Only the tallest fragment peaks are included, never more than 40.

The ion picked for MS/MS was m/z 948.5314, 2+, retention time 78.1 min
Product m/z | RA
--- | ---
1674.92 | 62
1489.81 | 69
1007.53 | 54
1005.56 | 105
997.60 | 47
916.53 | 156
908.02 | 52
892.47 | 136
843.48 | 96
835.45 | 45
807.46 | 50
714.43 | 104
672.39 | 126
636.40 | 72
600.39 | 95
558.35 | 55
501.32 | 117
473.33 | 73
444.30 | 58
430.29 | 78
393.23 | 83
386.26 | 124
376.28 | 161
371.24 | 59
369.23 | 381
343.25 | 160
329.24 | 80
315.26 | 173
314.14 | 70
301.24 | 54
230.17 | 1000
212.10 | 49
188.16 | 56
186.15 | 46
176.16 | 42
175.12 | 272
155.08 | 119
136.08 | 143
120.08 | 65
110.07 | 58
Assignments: 175.12 [y1 +R] | 343.25 [b1 +[+229.1629]-I] | 444.30 [b2 +T] | 558.35 [b3 +N] | 672.39 [b4 +N] | 835.45 [b5 +Y] | 892.47 [b6 +G] | 1005.56 [b7 +L] | 371.24 [y3-64] | 997.60 [y9-64] | 1489.81 [y13-64] | 315.26 [a1] | 807.46 [a5] | 916.53 [p-64^2] | 136.08 [immonium Y] | 230.17 [whole tag]
Best hit: [+229.1629]-ITNNYGLLTLEIM[+15.9949]R
P(correct): 99%
Mods: a TMT 6/10/11-plex tag on the N-terminus and oxidation on M13 | Mass error: +4.9 ppm | Matched intensity: 55% | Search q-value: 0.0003 | Taxon: Mus musculus | Precursor neutral mass: 1895.048 Da | Order not fixed by the main ion series: L8-M13

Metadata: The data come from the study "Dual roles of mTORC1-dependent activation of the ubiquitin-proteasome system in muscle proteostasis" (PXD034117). This one is from Mus musculus. Experimental condition: material: skeletal muscle. Digestion: trypsin. Spectrometer: Q Exactive HF.